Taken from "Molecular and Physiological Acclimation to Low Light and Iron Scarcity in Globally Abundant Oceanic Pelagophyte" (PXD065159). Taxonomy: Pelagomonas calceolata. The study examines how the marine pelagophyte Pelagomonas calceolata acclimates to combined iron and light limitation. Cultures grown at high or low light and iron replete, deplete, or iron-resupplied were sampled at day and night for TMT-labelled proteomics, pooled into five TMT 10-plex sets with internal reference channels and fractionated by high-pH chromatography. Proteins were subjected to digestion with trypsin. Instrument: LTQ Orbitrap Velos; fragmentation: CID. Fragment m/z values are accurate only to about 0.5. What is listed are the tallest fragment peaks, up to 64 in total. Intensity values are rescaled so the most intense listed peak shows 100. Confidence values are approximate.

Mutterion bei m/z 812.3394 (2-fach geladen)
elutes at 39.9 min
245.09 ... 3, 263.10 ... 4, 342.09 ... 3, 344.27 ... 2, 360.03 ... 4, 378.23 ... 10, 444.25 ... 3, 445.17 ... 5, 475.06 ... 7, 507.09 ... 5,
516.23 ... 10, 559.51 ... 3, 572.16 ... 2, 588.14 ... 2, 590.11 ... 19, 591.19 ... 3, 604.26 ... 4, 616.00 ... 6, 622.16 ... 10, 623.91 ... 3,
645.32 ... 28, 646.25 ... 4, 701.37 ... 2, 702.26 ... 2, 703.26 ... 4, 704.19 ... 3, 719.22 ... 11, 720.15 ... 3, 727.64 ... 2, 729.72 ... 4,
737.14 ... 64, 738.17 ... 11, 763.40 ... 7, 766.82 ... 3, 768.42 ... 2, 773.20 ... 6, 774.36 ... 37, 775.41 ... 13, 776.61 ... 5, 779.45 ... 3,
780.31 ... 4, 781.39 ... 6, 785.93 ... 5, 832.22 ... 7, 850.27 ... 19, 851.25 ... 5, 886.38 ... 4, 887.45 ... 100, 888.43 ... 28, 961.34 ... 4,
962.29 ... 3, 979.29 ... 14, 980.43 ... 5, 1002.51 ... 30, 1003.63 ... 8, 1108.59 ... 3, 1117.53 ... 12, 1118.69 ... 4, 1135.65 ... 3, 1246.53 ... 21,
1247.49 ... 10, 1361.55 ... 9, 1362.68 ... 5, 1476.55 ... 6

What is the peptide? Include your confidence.
(tmt)-SQAEEIDDEDDE
ID confidence: 0.99

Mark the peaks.
y2 +DE 263.10
y3 +D 378.23
y4 +E 507.09
y5 +D 622.16
y6 +D 737.14
y7 +I 850.27
y8 +E 979.29
b2 +(tmt)-SQ 445.17
b3 +A 516.23
b4 +E 645.32
b5 +E 774.36
b6 +I 887.45
b7 +D 1002.51
b8 +D 1117.53
b9 +E 1246.53
b10 +D 1361.55
b11 +D 1476.55
y2-H2O 245.09
y3-H2O 360.03
y6-H2O 719.22
y7-H2O 832.22
y8-H2O 961.34
b4 13C 646.25
y6-H2O 13C 720.15
y6 13C 738.17
b5 13C 775.41
y7 13C 851.25
b6 13C 888.43
y8-H2O 13C 962.29
y8 13C 980.43
b7 13C 1003.63
b8 13C 1118.69
b9 13C 1247.49
b10 13C 1362.68

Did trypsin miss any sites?
No, none.

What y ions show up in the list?
y2, y3, y4, y5, y6, y7 and y8.

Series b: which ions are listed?
b2, b3, b4, b5, b6, b7, b8, b9, b10 and b11.